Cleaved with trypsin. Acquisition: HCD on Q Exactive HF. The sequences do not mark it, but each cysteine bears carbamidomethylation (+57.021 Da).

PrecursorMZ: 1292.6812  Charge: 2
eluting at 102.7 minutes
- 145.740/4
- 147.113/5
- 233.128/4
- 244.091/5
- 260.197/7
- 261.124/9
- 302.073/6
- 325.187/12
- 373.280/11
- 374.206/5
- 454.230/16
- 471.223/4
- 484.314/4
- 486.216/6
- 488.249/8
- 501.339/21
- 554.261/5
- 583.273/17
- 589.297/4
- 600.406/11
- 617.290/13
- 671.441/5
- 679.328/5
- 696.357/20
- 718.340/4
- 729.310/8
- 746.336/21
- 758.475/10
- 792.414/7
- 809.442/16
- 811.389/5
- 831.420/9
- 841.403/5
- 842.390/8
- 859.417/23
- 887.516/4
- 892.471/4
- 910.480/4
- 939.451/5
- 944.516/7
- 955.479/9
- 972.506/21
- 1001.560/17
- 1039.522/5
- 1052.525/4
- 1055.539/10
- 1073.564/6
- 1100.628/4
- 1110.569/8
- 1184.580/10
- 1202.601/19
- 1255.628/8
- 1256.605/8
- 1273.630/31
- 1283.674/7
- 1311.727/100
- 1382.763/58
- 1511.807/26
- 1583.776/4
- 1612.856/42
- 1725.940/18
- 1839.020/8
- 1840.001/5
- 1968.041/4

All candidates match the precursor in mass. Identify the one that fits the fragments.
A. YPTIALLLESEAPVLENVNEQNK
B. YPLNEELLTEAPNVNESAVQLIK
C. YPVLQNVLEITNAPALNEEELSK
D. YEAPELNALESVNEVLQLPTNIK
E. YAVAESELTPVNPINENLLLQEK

Result: B, YPLNEELLTEAPNVNESAVQLIK. Matched fragment ions of the b and y series: 4 for A, 28 for B, 2 for C, 2 for D and 1 for E.

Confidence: 99%
Matched peaks: 147.113 y(1), 260.197 y(2), 373.280 y(3), 501.339 y(4), 600.406 y(5), 671.441 y(6), 758.475 y(7), 887.516 y(8), 1001.560 y(9), 1100.628 y(10), 1311.727 y(12), 1382.763 y(13), 1511.807 y(14), 1612.856 y(15), 1725.940 y(16), 1839.020 y(17), 1968.041 y(18), 261.124 b(2), 374.206 b(3), 488.249 b(4), 617.290 b(5), 746.336 b(6), 859.417 b(7), 972.506 b(8), 1073.564 b(9), 1202.601 b(10), 1273.630 b(11), 1583.776 b(14), 484.314 y(4)-NH3, 471.223 b(4)-NH3, 729.310 b(6)-NH3, 841.403 b(7)-H2O, 842.390 b(7)-NH3, 955.479 b(8)-NH3, 1055.539 b(9)-H2O, 1184.580 b(10)-H2O, 1255.628 b(11)-H2O, 1256.605 b(11)-NH3, 233.128 a(2), 589.297 a(5), 718.340 a(6), 831.420 a(7), 1283.674 prec-H2O++, 244.091 internal-NE, 325.187 internal-PLN, 454.230 internal-PLNE, 486.216 internal-LNEE, 583.273 internal-PLNEE, 696.357 internal-PLNEEL